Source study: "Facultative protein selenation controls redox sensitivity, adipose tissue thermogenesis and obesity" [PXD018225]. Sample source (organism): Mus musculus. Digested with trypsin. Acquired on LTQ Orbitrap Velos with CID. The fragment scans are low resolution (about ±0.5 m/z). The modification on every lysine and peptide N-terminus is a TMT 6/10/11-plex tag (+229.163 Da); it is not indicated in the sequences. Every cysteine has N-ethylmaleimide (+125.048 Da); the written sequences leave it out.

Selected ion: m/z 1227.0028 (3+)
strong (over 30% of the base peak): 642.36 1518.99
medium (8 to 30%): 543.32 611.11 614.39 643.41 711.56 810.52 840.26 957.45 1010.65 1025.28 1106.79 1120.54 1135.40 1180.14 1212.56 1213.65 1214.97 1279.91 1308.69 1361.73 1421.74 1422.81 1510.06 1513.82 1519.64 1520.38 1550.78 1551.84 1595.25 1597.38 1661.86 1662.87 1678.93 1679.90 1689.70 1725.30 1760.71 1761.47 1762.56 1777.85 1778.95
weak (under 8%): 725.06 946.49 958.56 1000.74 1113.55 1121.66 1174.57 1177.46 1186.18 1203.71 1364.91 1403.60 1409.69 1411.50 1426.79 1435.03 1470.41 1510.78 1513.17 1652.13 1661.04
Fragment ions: b5 at 543.32, b6 at 642.36, b6 13C at 643.41, y9^2 at 711.56, b8 at 810.52, y13^2 at 946.49, b9 at 957.45, b9 13C at 958.56, b19^2 at 1000.74, y4 at 1010.65, b10 at 1120.54, b10 13C at 1121.66, y17^2 at 1135.40, y18^2 at 1186.18, b12 at 1308.69, y21^2 at 1361.73, y8 at 1364.91, b13 at 1409.69, y9 at 1421.74, y9 13C at 1422.81, b27^2 at 1513.82, y24^2 at 1518.99, y10 at 1550.78, y10 13C at 1551.84, b28^2 at 1595.25, y26^2 at 1597.38, y11-H2O or y28^2 at 1661.86, y11 at 1679.90, y29^2 at 1689.70, y12 at 1778.95
Potential peptides:
1. AGGAGVPAFYTSTGYGTLVQ[+0.9840]EGGSPIKYNK (50%)
2. AGGAGVPAFYTSTGYGTLVQEGGSPIKYNK isolated at M+1 (35%)
The 1 Da shift has two readings: isotope or deamidation.
From protein: Succinyl-CoA:3-ketoacid coenzyme A transferase 1, mitochondrial (Oxct1, Q9D0K2)